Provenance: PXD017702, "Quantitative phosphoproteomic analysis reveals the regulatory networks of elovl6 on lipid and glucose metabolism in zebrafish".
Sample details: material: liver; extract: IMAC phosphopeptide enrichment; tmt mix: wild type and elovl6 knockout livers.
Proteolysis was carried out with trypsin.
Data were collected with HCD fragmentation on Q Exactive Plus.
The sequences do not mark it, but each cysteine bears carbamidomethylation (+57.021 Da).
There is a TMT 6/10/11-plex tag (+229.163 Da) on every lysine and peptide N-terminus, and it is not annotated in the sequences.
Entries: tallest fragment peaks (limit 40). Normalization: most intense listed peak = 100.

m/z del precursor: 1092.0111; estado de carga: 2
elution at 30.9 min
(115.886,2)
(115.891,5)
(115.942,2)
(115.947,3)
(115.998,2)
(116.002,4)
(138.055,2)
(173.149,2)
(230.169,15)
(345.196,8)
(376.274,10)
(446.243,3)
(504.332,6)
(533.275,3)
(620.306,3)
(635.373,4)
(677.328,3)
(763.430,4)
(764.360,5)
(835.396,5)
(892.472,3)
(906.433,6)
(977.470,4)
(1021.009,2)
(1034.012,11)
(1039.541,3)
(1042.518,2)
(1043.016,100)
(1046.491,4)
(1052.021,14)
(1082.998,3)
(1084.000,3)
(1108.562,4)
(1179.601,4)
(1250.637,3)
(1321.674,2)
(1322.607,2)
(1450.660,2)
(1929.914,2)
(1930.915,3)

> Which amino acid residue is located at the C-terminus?
That is lysine (K).

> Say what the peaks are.
230.169 (intact tag); 345.196 (b(1)); 376.274 (y(1)); 446.243 (b(2)); 504.332 (y(2)); 533.275 (b(3)); 620.306 (b(4)); 635.373 (y(3)); 677.328 (b(5)); 763.430 (y(4)); 764.360 (b(6)); 835.396 (b(7)); 892.472 (y(5)); 906.433 (b(8)); 977.470 (b(9)); 1039.541 (y(6)); 1043.016 (parent-98^2); 1046.491 (b(10)-98); 1082.998 (parent-18^2); 1108.562 (y(7)-98); 1179.601 (y(8)-98); 1250.637 (y(9)-98); 1321.674 (y(10)-98); 1322.607 (b(12)-98); 1450.660 (b(13)-98)

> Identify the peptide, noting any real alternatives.
DTSSGSAAAS[+79.9663]FEQMQK 0.99

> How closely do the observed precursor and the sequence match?
Referenced to the computed m/z of 1092.0082, the error is +2.6 ppm.

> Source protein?
Vitellogenin 6 precursor (vtg6, A0A8M1NG90), residues 1156 to 1171 (not unique: other genes encoding it, 4).

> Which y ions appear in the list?
y1, y2, y3, y4, y5 and y6.